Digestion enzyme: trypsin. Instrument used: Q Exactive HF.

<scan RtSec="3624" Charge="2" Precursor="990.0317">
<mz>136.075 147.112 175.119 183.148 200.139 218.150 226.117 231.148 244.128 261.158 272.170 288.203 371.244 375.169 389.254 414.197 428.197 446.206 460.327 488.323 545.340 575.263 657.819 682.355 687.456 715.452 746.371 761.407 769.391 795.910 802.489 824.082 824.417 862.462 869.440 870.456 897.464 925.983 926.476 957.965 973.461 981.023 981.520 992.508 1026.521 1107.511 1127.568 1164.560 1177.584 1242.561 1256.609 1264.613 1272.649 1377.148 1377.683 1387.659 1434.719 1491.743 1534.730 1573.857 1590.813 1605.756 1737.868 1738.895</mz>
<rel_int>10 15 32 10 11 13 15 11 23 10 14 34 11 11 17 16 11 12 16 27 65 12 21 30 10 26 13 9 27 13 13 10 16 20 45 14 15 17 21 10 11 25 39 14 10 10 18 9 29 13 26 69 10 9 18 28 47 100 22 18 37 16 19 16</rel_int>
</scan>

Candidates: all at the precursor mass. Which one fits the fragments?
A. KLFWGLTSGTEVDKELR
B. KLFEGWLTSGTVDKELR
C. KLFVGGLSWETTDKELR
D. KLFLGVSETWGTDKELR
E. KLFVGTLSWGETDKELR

Selected: C, KLFVGGLSWETTDKELR.

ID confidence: high, 99%
Peak assignments:
m/z 175.119: y1
m/z 244.128: int. DK
m/z 261.158: int. LF
m/z 288.203: y2
m/z 371.244: b3-H2O
m/z 389.254: b3
m/z 460.327: a4
m/z 488.323: b4
m/z 545.340: b5
m/z 687.456: a7
m/z 715.452: b7
m/z 746.371: y13^2
m/z 761.407: y6
m/z 795.910: y14^2
m/z 802.489: b8
m/z 862.462: y7
m/z 869.440: y15^2
m/z 925.983: y16^2
m/z 981.023: precursor-H2O^2
m/z 981.520: precursor-NH3^2
m/z 1177.584: y9
m/z 1264.613: y10
m/z 1377.683: y11
m/z 1434.719: b13
m/z 1491.743: y13
m/z 1590.813: y14
m/z 1737.868: y15